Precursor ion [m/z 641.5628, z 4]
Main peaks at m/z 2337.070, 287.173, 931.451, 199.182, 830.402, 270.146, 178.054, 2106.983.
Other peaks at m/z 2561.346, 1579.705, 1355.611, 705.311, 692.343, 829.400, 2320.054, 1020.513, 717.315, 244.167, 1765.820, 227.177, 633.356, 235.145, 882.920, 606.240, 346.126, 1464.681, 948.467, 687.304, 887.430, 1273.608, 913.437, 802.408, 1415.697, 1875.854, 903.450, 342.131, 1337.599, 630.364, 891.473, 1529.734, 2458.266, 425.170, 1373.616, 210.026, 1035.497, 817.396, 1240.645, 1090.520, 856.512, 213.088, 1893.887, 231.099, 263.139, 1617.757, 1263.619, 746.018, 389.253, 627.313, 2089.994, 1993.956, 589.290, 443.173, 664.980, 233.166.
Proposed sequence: LITEDVQGKN[Deamidated]C[Carbamidomethyl]LTNFHGMDLTR [probable]
Modifications: deamidation on N10 and carbamidomethylation on C11; Calculated mass: 2562.2207 Da; Precursor error: +0.6 ppm; Explained intensity: 40%; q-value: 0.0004; Observed mass: 2562.222 Da
Assignments:
ion	m/z
y20	2337.07
a2	199.18
y18	2106.98
y13	1579.71
y6	692.34
y7	829.40
y20-NH3	2320.05
b2	227.18
y15^2	882.92
TED internal	346.13
y12	1464.68
y16-NH3	1875.85
y21^3	817.40
y9	1090.52
y19^3	746.02
y3	389.25

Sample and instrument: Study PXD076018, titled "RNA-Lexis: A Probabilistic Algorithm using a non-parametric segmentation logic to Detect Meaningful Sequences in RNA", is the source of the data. Taxon: Homo sapiens. The digest was prepared with trypsin. Mass spectrometer: Orbitrap Exploris 480. Fragment m/z values are singly charged equivalents where a charge could be assigned, and as recorded otherwise.